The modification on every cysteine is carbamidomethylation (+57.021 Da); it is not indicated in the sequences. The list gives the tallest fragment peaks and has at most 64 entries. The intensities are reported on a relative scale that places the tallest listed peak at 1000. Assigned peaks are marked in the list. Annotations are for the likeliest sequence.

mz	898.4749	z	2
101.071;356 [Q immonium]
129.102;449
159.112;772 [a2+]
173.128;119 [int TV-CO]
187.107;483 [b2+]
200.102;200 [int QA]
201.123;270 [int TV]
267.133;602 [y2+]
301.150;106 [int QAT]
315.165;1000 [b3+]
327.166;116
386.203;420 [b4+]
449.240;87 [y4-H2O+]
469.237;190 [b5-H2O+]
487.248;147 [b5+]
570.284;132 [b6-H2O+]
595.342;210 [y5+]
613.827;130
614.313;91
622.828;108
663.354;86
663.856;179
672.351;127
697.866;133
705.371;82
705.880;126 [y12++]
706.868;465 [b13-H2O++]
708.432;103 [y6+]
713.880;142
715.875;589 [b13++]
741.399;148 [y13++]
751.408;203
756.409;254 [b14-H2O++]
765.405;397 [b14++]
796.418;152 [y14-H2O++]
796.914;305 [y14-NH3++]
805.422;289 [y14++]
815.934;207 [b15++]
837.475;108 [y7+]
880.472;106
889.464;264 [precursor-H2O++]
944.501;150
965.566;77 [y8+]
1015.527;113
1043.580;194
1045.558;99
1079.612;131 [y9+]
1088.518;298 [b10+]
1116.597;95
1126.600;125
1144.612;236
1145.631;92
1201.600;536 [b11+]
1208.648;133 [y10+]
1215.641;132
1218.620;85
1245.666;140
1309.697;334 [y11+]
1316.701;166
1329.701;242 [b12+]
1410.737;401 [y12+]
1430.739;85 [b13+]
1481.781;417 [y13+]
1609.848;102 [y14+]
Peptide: SVQATTENKELKTVTF - very high
PTMs: none; Chemical formula: C78H130N20O28; Calculated monoisotopic mass: 1794.9363 Da; Precursor error: -0.6 ppm; Share of listed intensity explained: 76%; Cleavages seen: 14 of 15; Protein: Delta(3,5)-Delta(2,4)-dienoyl-CoA isomerase, mitochondrial (ECH1, Q13011); Location: 310-325; Taxon: Homo sapiens

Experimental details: The analysed material came from Homo sapiens. Fragment ions were generated by HCD.